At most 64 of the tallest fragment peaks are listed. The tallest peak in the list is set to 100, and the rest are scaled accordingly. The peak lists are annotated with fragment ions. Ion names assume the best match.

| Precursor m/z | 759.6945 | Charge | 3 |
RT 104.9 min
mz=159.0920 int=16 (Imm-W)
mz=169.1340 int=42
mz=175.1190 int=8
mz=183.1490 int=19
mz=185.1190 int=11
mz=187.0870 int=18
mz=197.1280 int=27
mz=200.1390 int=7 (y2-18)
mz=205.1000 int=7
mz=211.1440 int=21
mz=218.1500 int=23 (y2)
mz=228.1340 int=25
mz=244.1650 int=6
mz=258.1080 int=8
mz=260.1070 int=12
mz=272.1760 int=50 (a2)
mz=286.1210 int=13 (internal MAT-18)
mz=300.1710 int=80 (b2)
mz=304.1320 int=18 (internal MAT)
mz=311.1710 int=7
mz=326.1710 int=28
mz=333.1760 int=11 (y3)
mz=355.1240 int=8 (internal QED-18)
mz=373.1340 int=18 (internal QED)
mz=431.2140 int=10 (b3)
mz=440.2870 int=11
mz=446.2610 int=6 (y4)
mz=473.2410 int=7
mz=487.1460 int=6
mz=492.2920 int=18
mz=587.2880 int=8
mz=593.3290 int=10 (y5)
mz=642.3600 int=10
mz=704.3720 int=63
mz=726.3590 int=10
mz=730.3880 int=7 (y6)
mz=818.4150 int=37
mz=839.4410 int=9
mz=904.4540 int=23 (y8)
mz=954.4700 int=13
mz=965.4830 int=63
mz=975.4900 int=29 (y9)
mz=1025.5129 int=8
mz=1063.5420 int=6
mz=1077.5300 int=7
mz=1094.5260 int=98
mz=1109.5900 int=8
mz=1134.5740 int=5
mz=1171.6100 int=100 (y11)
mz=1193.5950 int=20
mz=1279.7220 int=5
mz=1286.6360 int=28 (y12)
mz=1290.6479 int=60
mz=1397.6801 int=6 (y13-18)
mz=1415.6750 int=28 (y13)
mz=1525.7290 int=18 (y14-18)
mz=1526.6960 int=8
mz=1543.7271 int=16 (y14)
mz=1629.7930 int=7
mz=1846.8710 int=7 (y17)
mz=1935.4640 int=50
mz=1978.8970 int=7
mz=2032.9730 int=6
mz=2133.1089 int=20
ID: LWMATMQEDPVASSHFIDAK
P(correct): 0.99
Modifications: none | Elemental formula: C101H153N25O31S2 | Bonds covered: 13 of 19 | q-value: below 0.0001 | Species: Rattus norvegicus | Residues whose order the peaks leave open: L1-W2, A4-M6, P10-V11, A19-K20
Likely co-fragmented peptide: INPVEFNPDFVAR, 2+, precursor 759.39. Ions: y1 175.1190, b2 228.1340, y4 492.2920, y6 704.3720, y7 818.4150, y8 965.4830, y9 1094.5260, y10 1193.5950, y11 1290.6479

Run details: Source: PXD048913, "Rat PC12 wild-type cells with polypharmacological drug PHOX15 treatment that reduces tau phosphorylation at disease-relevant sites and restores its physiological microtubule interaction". The biological source of the sample is Rattus norvegicus. The proteins had been digested by trypsin. Acquisition instrument: Q Exactive.